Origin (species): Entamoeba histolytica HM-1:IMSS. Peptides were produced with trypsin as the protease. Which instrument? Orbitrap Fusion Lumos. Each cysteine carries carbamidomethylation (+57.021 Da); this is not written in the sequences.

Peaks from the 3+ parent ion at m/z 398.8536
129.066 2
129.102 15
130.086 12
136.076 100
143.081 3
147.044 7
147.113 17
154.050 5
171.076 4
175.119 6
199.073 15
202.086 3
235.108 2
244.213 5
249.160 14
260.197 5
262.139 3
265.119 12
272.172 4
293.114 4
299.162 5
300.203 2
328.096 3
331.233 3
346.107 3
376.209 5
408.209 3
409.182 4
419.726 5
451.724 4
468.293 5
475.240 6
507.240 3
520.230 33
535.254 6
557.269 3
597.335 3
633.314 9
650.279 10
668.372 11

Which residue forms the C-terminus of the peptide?
Lysine, written K.

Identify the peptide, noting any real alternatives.
YESM(ox)AEHALK [0.99]

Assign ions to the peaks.
y1 = 147.113, y2 = 260.197, y3 = 331.233, y4 = 468.293, y5 = 597.335, y6 = 668.372, y7^2 = 408.209, y8^2 = 451.724, b2 = 293.114, y1-18 = 129.102, y1-17 = 130.086, y7-64^2 = 376.209, y8-64^2 = 419.726, y9-18^2 = 507.240, a2 = 265.119, internal AEHA = 409.182, immonium Y = 136.076

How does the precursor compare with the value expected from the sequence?
The m/z calculates to 398.8535, so the error is +0.2 ppm.

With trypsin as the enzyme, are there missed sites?
Zero missed sites.